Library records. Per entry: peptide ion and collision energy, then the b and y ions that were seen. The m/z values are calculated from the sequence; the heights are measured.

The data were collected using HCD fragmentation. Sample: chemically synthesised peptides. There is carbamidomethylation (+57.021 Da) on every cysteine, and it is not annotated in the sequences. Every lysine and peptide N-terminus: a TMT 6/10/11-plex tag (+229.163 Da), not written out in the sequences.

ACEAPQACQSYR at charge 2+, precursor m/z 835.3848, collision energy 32
    175.119 [34%] = y1
    301.207 [43%] = b1
    338.182 [7%] = y2
    425.214 [8%] = y3
    461.238 [23%] = b2
    505.230 [3%] = y8^2
    553.273 [7%] = y4
    590.281 [77%] = b3
    661.318 [100%] = b4
    713.304 [9%] = y5
    758.370 [4%] = b5
    784.341 [12%] = y6
    886.429 [30%] = b6
    912.399 [4%] = y7
    957.466 [33%] = b7
    1009.452 [94%] = y8
    1080.489 [59%] = y9
    1117.497 [17%] = b8
    1209.532 [19%] = y10
    1245.555 [13%] = b9
    1332.587 [10%] = b10
    1369.562 [48%] = y11
    1495.651 [14%] = b11

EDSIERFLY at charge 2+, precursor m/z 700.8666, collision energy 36
    182.081 [13%] = y1
    295.165 [13%] = y2
    359.213 [23%] = b1
    474.240 [73%] = b2
    480.253 [90%] = b6^2
    553.788 [34%] = b7^2
    561.272 [46%] = b3
    598.335 [35%] = y4
    610.330 [36%] = b8^2
    674.356 [77%] = b4
    727.377 [7%] = y5
    803.398 [47%] = b5
    840.461 [9%] = y6
    927.493 [100%] = y7
    1042.520 [33%] = y8

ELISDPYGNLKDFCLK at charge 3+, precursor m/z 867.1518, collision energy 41
    359.213 [100%] = b1
    376.276 [63%] = y1
    472.297 [67%] = b2
    489.360 [13%] = y2
    585.381 [29%] = b3
    634.875 [4%] = y6^2
    649.390 [12%] = y3
    672.413 [13%] = b4
    691.418 [4%] = y7^2
    748.439 [2%] = y8^2
    776.950 [5%] = y9^2
    787.440 [70%] = b5
    796.459 [23%] = y4
    844.985 [2%] = b11^2
    858.481 [5%] = y10^2
    884.493 [2%] = b6
    907.008 [20%] = y11^2
    911.486 [13%] = y5
    1008.037 [1%] = y13^2
    1047.556 [3%] = b7
    1056.048 [1%] = b14^2
    1104.578 [2%] = b8
    1218.620 [3%] = b9
    1268.744 [3%] = y6
    1331.704 [1%] = b10
    1552.892 [1%] = y9